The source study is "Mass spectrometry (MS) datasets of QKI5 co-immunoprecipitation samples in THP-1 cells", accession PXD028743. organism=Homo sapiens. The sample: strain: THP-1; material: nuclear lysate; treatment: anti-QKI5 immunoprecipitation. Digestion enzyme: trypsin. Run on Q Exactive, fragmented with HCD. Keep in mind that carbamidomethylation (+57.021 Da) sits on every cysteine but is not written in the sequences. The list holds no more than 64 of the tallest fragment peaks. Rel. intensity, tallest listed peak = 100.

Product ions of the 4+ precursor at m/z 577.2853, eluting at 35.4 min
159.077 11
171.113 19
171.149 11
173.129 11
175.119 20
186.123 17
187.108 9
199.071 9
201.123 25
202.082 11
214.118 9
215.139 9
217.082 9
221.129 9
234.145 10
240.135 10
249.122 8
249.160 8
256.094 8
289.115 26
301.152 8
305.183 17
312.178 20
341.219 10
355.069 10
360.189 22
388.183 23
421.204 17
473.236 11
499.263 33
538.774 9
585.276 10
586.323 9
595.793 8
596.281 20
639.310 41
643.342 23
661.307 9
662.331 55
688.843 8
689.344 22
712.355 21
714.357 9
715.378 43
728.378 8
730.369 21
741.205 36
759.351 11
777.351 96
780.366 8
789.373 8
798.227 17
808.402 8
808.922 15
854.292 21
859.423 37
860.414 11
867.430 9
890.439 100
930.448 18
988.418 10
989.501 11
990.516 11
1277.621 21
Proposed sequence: NKETLGSEAVSSNVIDYGHASK
Conf.: very strong, 99%
Calculated monoisotopic mass: 2305.1186 Da
Mass error: -2.8 ppm
Share of listed intensity explained: 62%
Bond coverage: 15 of 21
Source protein: Zinc finger protein 638 (ZNF638, Q14966)
Location: 195-216
Protein's organism: Homo sapiens
Residues the ladder does not order: N1-T4, S12-N13, G18-H19, S21-K22
Peak assignments:
AS internal 159.077
LG internal 171.113
NV-CO internal 186.123
VS internal 187.108
SE-H2O internal 199.071
SN internal 202.082
NV internal 214.118
TL internal 215.139
SE internal 217.082
y2 234.145
SSN internal 289.115
SNV internal 301.152
y3 305.183
VSSN internal 388.183
b8-H2O++ 421.204
b4 473.236
y5 499.263
b5 586.323
y11++ 595.793
y12++ 639.310
b6 643.342
y6 662.331
y13++ 688.843
b7-H2O 712.355
b7 730.369
y7-H2O 759.351
y7 777.351
y15-NH3++ 780.366
b8 859.423
y8 890.439
b9 930.448
y9 989.501
y12 1277.621